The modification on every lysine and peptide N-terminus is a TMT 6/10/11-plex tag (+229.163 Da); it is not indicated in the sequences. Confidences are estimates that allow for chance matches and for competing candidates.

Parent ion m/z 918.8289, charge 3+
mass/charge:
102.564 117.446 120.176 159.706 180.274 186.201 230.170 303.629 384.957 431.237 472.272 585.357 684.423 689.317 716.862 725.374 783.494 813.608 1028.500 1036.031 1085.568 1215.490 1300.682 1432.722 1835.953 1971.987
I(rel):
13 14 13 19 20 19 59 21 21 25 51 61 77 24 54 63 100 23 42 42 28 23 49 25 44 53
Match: NQIVVPPAQEPPARPLEEEQQR (prob. 0.90)
Modifications: only the fixed ones
Elemental formula: C117[13C]4H197N34[15N]O38
Precursor mass error: -0.5 ppm
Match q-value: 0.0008
Annotated peaks: 783.494 [b5], 684.423 [b4], 725.374 [y12²⁺], 585.357 [b3], 230.170 [cleaved tag], 716.862 [y12-NH3²⁺], 1971.987 [y17], 472.272 [b2], 1028.500 [y8], 1036.031 [y18²⁺], 1085.568 [y19²⁺], 1432.722 [y12-NH3], 431.237 [y3], 689.317 [y5]

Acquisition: The sample derives from Canis lupus familiaris. Sample details: strain: MDCK-II. Digestion of the proteins employed trypsin. Mass spectrometer: Orbitrap Fusion Lumos.